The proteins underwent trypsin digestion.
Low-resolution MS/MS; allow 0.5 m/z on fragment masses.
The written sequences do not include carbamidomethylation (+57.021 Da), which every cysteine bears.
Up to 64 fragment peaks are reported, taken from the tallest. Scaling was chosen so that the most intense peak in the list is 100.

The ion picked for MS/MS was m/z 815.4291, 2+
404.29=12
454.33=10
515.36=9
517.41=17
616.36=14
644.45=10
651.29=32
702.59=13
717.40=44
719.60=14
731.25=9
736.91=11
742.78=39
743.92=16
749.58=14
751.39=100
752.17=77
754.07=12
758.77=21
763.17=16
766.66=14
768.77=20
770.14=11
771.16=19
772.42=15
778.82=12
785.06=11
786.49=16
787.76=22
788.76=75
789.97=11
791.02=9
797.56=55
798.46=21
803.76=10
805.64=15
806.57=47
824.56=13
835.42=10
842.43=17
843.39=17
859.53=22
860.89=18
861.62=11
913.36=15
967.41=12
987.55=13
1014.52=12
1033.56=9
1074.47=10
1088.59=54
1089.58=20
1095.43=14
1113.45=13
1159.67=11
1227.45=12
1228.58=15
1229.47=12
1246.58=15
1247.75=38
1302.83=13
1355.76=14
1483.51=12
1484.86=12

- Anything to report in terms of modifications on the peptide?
  No reportable modification.

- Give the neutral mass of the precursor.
  In daltons, 1628.844, from (m/z − 1.00728) × 2.

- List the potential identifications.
  GAPSASATQAATVIEGAK (very strong)

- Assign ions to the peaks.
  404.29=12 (y4)
454.33=10 (unknown)
515.36=9 (unknown)
517.41=17 (y5)
616.36=14 (y6)
644.45=10 (unknown)
651.29=32 (unknown)
702.59=13 (unknown)
717.40=44 (y7)
719.60=14 (unknown)
731.25=9 (unknown)
736.91=11 (unknown)
742.78=39 (unknown)
743.92=16 (unknown)
749.58=14 (unknown)
751.39=100 (y16^2)
752.17=77 (unknown)
754.07=12 (unknown)
758.77=21 (unknown)
763.17=16 (unknown)
766.66=14 (unknown)
768.77=20 (unknown)
770.14=11 (unknown)
771.16=19 (unknown)
772.42=15 (unknown)
778.82=12 (unknown)
785.06=11 (unknown)
786.49=16 (unknown)
787.76=22 (unknown)
788.76=75 (unknown)
789.97=11 (unknown)
791.02=9 (unknown)
797.56=55 (unknown)
798.46=21 (unknown)
803.76=10 (unknown)
805.64=15 (unknown)
806.57=47 (precursor-18^2)
824.56=13 (unknown)
835.42=10 (unknown)
842.43=17 (b10)
843.39=17 (unknown)
859.53=22 (y9)
860.89=18 (unknown)
861.62=11 (unknown)
913.36=15 (b11)
967.41=12 (unknown)
987.55=13 (y10)
1014.52=12 (b12)
1033.56=9 (unknown)
1074.47=10 (unknown)
1088.59=54 (y11)
1089.58=20 (y11 M+1)
1095.43=14 (unknown)
1113.45=13 (b13)
1159.67=11 (y12)
1227.45=12 (unknown)
1228.58=15 (unknown)
1229.47=12 (unknown)
1246.58=15 (y13)
1247.75=38 (unknown)
1302.83=13 (unknown)
1355.76=14 (b15)
1483.51=12 (unknown)
1484.86=12 (unknown)

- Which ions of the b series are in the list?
  b10, b11, b12, b13 and b15.